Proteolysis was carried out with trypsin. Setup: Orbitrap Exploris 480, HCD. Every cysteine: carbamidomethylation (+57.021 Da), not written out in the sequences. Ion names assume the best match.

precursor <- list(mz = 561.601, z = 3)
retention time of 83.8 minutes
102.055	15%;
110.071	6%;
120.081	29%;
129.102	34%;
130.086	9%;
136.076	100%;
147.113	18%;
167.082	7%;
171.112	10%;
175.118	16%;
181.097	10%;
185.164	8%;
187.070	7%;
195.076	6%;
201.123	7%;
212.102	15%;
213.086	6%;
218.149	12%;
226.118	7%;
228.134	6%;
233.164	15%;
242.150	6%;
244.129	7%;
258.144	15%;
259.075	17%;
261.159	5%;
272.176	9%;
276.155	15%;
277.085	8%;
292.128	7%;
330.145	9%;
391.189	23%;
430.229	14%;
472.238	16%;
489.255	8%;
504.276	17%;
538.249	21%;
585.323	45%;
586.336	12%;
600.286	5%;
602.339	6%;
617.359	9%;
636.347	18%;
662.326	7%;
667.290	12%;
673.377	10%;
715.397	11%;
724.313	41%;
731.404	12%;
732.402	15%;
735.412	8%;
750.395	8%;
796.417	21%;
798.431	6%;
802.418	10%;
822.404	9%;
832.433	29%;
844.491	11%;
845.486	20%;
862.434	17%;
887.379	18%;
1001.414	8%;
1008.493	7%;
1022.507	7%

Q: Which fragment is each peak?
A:
| m/z | ion |
|---|---|
| 102.055 | immonium E |
| 120.081 | immonium F |
| 129.102 | y1-18 |
| 130.086 | y1-17 |
| 136.076 | immonium Y |
| 147.113 | y1 |
| 187.070 | int GE |
| 212.102 | int PN |
| 226.118 | b2-18 |
| 244.129 | b2 |
| 258.144 | y2-18 |
| 276.155 | y2 |
| 472.238 | b4 |
| 538.249 | y4 |
| 585.323 | b5 |
| 667.290 | y5 |
| 724.313 | y6 |
| 796.417 | b7 |
| 887.379 | y7 |
| 1001.414 | y8 |

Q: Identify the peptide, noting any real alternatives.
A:
* DKIDLPNYGEFDEK [99%]

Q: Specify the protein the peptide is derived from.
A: Glutamine-dependent NAD(+) synthetase (nadE1, Q1MFU6, Rhizobium johnstonii), residues 119 to 132; it is shared, with other genes numbering 2.

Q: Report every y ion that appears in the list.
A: y1, y2, y4, y5, y6, y7 and y8.